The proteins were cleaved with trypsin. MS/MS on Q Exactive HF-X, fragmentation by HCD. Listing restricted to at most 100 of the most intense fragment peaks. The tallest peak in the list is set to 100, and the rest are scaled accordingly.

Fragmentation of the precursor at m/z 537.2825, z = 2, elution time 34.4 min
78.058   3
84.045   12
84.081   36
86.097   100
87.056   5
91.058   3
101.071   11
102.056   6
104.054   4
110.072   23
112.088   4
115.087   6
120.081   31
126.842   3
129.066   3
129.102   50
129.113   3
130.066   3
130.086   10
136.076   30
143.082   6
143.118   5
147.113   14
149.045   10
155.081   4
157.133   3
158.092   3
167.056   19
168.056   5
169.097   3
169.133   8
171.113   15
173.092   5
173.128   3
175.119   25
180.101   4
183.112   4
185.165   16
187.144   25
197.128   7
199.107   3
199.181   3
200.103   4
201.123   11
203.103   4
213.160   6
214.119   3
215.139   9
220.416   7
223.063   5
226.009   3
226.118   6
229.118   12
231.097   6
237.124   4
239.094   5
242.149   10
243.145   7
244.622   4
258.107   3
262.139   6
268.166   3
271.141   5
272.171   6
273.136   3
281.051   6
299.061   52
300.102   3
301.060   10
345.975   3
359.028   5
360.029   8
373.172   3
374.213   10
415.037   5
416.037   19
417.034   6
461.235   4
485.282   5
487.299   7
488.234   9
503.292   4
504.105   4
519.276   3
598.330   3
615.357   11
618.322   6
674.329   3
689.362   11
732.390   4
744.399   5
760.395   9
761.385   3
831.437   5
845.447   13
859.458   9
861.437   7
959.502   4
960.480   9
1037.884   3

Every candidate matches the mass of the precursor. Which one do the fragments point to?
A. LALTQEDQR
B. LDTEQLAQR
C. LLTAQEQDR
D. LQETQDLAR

Choice B, LDTEQLAQR. How many b and y ions does each candidate match? 2 for A, 8 for B, 2 for C and 3 for D.

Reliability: 99%
Assignments: L/I immonium at 86.097; y1 at 175.119; y7 at 845.447; b2 at 229.118; E-H2O immonium at 84.045; a2 at 201.123; Q immonium at 101.071; y5 at 615.357; y3 at 374.213; y8 at 960.480; y4 at 487.299; E immonium at 102.056; y6 at 744.399; R-NH3 immonium at 112.088; R immonium at 129.113; y1-NH3 at 158.092; y5-NH3 at 598.330
Apparently also in the isolation window: LGAAAADAVTGR, 2+, precursor 536.79. Ions: b2 at 171.113; b3 at 242.149; y5 at 503.292; y6 at 618.322; y7 at 689.362; y8 at 760.395